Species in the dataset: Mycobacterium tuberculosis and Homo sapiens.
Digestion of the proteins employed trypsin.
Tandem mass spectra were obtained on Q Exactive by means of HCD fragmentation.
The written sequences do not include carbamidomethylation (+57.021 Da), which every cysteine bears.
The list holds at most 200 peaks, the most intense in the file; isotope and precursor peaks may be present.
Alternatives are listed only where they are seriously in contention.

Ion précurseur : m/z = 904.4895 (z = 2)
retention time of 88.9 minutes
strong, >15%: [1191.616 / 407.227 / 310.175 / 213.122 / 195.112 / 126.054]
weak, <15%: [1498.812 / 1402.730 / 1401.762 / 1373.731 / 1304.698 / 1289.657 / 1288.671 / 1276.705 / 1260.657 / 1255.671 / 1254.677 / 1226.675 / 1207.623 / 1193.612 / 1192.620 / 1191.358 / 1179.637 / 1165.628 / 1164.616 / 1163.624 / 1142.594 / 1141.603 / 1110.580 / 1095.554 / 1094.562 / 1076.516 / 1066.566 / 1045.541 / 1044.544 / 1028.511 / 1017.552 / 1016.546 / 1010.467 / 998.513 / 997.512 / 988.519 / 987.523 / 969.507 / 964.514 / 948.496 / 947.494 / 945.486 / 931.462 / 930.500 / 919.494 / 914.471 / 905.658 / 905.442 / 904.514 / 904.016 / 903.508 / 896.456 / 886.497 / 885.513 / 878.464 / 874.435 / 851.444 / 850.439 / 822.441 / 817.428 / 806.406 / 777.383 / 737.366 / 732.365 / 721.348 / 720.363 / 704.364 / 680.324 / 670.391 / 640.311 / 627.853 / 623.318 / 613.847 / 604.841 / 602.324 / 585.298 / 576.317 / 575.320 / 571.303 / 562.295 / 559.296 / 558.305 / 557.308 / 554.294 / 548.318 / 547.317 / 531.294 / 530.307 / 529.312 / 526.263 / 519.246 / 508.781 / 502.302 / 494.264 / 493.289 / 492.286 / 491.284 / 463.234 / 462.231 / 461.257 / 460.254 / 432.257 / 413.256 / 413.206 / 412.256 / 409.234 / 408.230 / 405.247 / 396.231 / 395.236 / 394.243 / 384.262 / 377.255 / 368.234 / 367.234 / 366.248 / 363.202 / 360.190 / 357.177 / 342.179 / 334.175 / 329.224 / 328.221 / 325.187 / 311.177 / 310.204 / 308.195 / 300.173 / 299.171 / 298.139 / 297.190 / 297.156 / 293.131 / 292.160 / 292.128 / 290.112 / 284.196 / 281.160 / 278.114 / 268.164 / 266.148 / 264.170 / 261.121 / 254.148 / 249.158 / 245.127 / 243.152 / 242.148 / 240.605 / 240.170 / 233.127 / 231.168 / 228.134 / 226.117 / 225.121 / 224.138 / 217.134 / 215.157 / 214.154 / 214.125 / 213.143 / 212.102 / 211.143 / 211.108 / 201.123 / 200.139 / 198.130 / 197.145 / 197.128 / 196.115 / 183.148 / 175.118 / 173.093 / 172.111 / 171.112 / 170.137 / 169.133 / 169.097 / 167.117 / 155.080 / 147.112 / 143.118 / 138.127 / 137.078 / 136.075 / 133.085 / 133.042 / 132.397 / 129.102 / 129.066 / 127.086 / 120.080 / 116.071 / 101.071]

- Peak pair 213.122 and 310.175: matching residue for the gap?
  The spacing comes out at 97.053. That corresponds to proline (P), residue mass 97.053.

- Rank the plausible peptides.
  * IPPPPPAPYGPGIFPPPP (confident, 99%)

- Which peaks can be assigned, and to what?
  {"407.227": "y4", "213.122": "y2", "310.175": "y3", "195.112": "y2-H2O", "120.080": "imm(F)", "460.254": "PPPPA internal", "1141.603": "b12", "1401.762": "b14", "557.308": "PPPPPA internal", "136.075": "imm(Y)", "116.071": "y1", "408.230": "y4 isotope", "987.523": "b10", "363.202": "PPPA internal", "1254.677": "b13", "311.177": "y3 isotope", "670.391": "b7", "1066.566": "b11-H2O", "214.125": "y2 isotope", "930.500": "b9", "969.507": "b10-H2O", "585.298": "PYGPGI internal", "183.148": "a2", "308.195": "b3", "212.102": "GPG internal", "211.143": "b2", "143.118": "GI-CO internal", "1255.671": "b13 isotope", "245.127": "FP internal", "155.080": "GP internal", "261.121": "PY internal", "554.294": "y5", "342.179": "FPP internal", "266.148": "PPA internal", "988.519": "b10 isotope", "405.247": "b4", "461.257": "PPPPA internal isotope", "217.134": "FP-CO internal", "268.164": "PGI internal", "325.187": "GPGI internal", "377.255": "a4", "127.086": "GP-CO internal", "526.263": "PPAPY internal", "623.318": "PPPAPY internal", "1498.812": "b15", "171.112": "GI internal", "137.078": "imm(Y) isotope", "409.234": "y4 2nd isotope", "502.302": "b5", "196.115": "y2-H2O isotope", "878.464": "y9", "169.097": "PA internal", "233.127": "PY-CO internal"}

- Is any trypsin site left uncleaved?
  It has none.

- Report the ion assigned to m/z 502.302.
  mz=502.302; ion=b5; description=the first 5 residues (IPPPP), charge 1+

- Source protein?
  Submaxillary gland androgen-regulated protein 3B (SMR3B, P02814, Homo sapiens), residues 59 to 76.

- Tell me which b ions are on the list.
  b2, b3, b4, b5, b7, b9, b10, b12, b13, b14 and b15.